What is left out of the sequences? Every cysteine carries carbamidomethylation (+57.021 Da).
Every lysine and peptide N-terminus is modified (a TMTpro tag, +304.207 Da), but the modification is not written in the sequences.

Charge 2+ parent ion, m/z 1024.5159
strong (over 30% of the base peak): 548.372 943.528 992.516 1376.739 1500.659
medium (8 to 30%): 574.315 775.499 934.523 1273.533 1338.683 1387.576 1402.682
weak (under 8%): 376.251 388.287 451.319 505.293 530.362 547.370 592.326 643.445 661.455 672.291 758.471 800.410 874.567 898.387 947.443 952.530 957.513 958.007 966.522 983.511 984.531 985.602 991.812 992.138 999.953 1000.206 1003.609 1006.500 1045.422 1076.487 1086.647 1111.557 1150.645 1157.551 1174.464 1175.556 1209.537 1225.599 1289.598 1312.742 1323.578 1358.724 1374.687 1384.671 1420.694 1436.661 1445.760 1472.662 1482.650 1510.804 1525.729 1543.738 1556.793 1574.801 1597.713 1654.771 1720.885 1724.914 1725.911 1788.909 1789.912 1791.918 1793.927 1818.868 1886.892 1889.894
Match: AES[+79.9663]PEM[+15.9949]EVNLPK
Estimated confidence: high, 99%
Calculated monoisotopic mass: 2047.0194 Da
Precursor error: -1.1 ppm
Share of listed intensity explained: 68%
Bonds covered: 10 of 11
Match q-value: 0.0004
Protein: AHNAK nucleoprotein (Ahnak, E9Q616)
Location: 891-902
Measured neutral mass: 2047.017 Da
Annotation: 548.37 = y2, 992.52 = precursor-CH4SO 2+, 1500.66 = b10, 1376.74 = y9, 1402.68 = b10-H3PO4, 574.32 = b3-H3PO4, 775.50 = y4, 1273.53 = b8, 1387.58 = b9, 661.46 = y3, 874.57 = y5, 1312.74 = y9-CH4SO, 1175.56 = b8-H3PO4, 1289.60 = b9-H3PO4, 451.32 = y1, 1436.66 = b10-CH4SO, 505.29 = b2, 1174.46 = b7, 898.39 = b5, 1150.65 = y7, 1003.61 = y6, 800.41 = b5-H3PO4, 376.25 = b1, 1076.49 = b7-H3PO4, 1543.74 = y10, 1358.72 = y9-H2O, 1482.65 = b10-H2O, 1574.80 = y11-H3PO4, 1445.76 = y10-H3PO4, 1472.66 = a10, 1086.65 = y7-CH4SO, 1654.77 = y11-H2O, 947.44 = b6-H3PO4, 1045.42 = b6, 643.45 = y3-H2O, 1209.54 = b8-CH4SO, 985.60 = y6-H2O, 1525.73 = y10-H2O, 672.29 = b3, 1597.71 = b11, 1323.58 = b9-CH4SO, 758.47 = y4-NH3, 530.36 = y2-H2O

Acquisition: Sample: Mus musculus. The sample: material: bone marrow-derived macrophages. Proteins were subjected to digestion with trypsin. For these measurements the instrument was Orbitrap Eclipse and fragmentation was done by CID.